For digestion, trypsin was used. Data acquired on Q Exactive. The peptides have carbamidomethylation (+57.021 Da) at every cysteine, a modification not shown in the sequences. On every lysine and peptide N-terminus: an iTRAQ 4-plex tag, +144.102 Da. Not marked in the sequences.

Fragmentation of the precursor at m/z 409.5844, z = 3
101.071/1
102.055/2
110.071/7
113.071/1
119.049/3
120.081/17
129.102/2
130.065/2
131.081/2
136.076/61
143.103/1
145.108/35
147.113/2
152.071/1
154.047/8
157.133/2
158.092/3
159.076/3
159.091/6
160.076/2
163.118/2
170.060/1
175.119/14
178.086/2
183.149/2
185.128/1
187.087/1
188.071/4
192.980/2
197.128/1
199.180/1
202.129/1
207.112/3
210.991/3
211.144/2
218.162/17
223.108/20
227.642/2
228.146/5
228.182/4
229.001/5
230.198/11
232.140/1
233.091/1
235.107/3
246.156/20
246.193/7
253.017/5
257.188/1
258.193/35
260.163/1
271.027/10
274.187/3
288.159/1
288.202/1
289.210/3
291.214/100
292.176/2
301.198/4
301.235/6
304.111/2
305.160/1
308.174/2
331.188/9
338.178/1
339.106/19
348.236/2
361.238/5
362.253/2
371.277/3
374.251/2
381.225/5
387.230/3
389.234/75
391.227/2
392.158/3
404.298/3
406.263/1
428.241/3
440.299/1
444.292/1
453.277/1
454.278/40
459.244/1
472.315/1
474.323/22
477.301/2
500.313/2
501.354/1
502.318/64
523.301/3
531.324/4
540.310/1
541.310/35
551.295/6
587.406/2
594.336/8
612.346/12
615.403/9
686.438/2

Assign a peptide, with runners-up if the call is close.
LMILASYK
Estimated confidence: 99%
Competing matches: none close

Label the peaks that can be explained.
131.081 = internal-AS-28; 136.076 = immonium Y; 145.108 = tag ion; 157.133 = internal-LA-28; 159.076 = internal-AS; 185.128 = internal-LA; 227.642 = y2^2; 230.198 = a1; 258.193 = b1; 274.187 = y1-17; 291.214 = y1; 361.238 = a2; 389.234 = b2; 454.278 = y2; 474.323 = a3; 502.318 = b3; 523.301 = y3-18; 541.310 = y3; 587.406 = a4; 594.336 = y4-18; 612.346 = y4; 615.403 = b4; 686.438 = b5